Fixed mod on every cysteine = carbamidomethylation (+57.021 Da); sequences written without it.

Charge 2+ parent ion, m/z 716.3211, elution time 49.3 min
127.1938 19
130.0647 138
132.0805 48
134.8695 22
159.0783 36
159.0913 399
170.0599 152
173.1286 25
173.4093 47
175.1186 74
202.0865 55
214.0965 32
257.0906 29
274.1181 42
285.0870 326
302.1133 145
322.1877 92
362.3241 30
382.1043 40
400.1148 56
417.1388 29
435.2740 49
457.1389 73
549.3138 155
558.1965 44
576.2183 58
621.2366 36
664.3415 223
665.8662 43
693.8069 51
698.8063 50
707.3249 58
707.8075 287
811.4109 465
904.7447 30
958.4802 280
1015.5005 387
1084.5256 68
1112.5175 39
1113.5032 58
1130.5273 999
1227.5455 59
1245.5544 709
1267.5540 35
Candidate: WDN[Deamidated]GFFDNLFR
Probability: 99%
Modifications: deamidation on N3; Molecular formula: C68H86N16O19; Calculated monoisotopic mass: 1430.6255 Da; Matched intensity: 76%; Bonds covered: 10 of 10; Source protein: Catalase-peroxidase (katG, A0A0D8FQQ1); Protein positions: 320-330; Species: Ferrimicrobium acidiphilum; Precursor neutral mass: 1430.628 Da; Order not fixed by the main ion series: none
Assigned peaks:
127.1938 19 ?
130.0647 138 ?
132.0805 48 ?
134.8695 22 ?
159.0783 36 ?
159.0913 399 imm(W)
170.0599 152 ?
173.1286 25 ?
173.4093 47 ?
175.1186 74 y1+
202.0865 55 ?
214.0965 32 ?
257.0906 29 ?
274.1181 42 a2+
285.0870 326 ?
302.1133 145 b2+
322.1877 92 y2+
362.3241 30 ?
382.1043 40 ?
400.1148 56 b3-NH3+
417.1388 29 b3+
435.2740 49 y3+
457.1389 73 b4-NH3+
549.3138 155 y4+
558.1965 44 ?
576.2183 58 ?
621.2366 36 b5+
664.3415 223 y5+
665.8662 43 ?
693.8069 51 ?
698.8063 50 ?
707.3249 58 ?
707.8075 287 precursor-NH3++
811.4109 465 y6+
904.7447 30 ?
958.4802 280 y7+
1015.5005 387 y8+
1084.5256 68 ?
1112.5175 39 y9-H2O+
1113.5032 58 y9-NH3+
1130.5273 999 y9+
1227.5455 59 y10-H2O+
1245.5544 709 y10+
1267.5540 35 ?

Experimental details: Taxonomy: Ferrimicrobium acidiphilum DSM 19497. Conditions of this sample: strain: DSM 19497; material: cells. Enzymatic digestion was performed using trypsin. Which instrument and fragmentation? Orbitrap Fusion and HCD.